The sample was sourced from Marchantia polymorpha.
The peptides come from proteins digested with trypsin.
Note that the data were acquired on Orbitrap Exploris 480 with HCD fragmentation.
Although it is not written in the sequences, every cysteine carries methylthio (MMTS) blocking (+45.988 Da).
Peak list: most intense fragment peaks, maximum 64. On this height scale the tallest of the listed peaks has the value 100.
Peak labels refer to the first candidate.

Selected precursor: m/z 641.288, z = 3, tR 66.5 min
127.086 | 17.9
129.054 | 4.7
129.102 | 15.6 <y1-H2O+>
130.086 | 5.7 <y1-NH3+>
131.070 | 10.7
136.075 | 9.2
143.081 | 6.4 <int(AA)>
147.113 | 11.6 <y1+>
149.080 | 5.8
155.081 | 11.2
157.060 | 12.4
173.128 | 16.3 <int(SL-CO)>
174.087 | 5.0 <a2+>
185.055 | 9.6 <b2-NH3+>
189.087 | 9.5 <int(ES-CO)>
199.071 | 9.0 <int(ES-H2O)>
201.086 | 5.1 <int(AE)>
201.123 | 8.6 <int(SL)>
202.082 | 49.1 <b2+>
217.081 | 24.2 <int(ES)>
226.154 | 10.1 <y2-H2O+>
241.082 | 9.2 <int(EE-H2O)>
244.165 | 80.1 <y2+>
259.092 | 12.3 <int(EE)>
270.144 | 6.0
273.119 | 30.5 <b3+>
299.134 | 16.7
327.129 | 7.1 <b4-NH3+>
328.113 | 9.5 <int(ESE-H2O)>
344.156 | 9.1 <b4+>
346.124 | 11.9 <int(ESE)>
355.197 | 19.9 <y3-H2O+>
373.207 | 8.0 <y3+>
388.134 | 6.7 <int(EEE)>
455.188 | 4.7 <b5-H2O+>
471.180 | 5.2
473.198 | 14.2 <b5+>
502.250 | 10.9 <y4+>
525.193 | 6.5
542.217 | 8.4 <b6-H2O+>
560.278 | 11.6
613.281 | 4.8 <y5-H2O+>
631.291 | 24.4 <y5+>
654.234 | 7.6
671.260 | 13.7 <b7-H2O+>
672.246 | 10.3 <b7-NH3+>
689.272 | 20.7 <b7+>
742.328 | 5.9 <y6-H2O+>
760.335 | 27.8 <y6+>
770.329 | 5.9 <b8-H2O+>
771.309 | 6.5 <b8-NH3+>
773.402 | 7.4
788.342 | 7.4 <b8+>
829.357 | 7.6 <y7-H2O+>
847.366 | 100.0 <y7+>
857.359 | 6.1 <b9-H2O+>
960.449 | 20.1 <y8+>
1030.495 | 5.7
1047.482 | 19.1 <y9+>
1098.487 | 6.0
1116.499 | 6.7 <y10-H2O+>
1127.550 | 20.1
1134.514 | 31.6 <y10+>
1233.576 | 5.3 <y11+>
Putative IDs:
* SNAAESEVSSLSEEEEPK (prob. 0.99)
Modified residues: none; Formula: C77H124N20O37; Calculated monoisotopic mass: 1920.8436 Da; Protein match: Uncharacterized protein (AXG93_2381s1380, A0A176VQ56); Species: Marchantia polymorpha; Observed mass: 1920.842 Da; Residues the ladder does not order: S1-N2, S6-E7